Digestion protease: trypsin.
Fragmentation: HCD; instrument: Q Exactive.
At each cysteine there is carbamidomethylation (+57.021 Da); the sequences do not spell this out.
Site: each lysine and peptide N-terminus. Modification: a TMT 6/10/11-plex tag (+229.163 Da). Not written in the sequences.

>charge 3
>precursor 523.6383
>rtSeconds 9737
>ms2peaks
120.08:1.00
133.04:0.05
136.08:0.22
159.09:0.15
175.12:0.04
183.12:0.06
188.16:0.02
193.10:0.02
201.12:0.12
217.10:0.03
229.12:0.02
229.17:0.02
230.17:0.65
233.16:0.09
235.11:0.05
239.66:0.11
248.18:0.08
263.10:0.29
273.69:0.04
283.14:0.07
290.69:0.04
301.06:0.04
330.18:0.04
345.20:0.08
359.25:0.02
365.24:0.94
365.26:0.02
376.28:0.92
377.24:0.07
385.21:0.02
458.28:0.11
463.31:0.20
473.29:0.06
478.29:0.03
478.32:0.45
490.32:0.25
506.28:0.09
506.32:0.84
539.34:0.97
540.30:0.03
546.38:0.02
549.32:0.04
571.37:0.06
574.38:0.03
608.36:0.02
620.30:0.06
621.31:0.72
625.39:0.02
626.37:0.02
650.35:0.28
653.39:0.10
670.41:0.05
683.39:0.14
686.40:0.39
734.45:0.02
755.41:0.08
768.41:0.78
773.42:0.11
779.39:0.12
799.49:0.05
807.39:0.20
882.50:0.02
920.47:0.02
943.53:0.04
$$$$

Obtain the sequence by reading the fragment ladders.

The precursor, m/z 523.6383 with charge state 3+, has neutral mass 1567.893 Da.

y series (read from the C-terminus; start 19.018, water plus a proton):
y1 376.28: +357.26 = K(+229.16)
y2 463.31: +87.03 = S
y3 626.37: +163.06 = Y
y4 683.39: +57.02 = G
The whole peptide (MH+) lies 885.51 above the last y ion, matching an unresolved gap

b ladder, starting at 1.007 for a proton, read from the N-terminus:
b1 345.20: +344.19 = D with the terminal +229.16
b2 458.28: +113.08 = L/I
b3 571.37: +113.09 = L/I
b5 773.42: +202.05 = a gap consistent with D + S
b7 943.53: +170.11 = a gap consistent with A + V, or G + L/I
Final b -> MH+ less water: 607.36 = an unresolved gap

Across the two ladders, b 773.42 to the complement of y 683.39: 113.10 = L/I

So far the sequence reads DLL[202.05]LGYSK, with masses in place of the unread parts. L stands for leucine or isoleucine, which have the same mass.

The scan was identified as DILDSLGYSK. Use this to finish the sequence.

202.05 Da is DS, whose residues add up to 202.059.
The whole peptide comes to 1567.886 Da, against 1567.893 measured.

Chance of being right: 99%
Assigned peaks: {"136.08": "imm(Y)", "230.17": "intact tag", "345.20": "b1", "359.25": "y1-NH3", "376.28": "y1", "458.28": "b2", "463.31": "y2", "571.37": "b3", "608.36": "y3-H2O", "626.37": "y3", "683.39": "y4", "755.41": "b5-H2O", "773.42": "b5", "943.53": "b7"}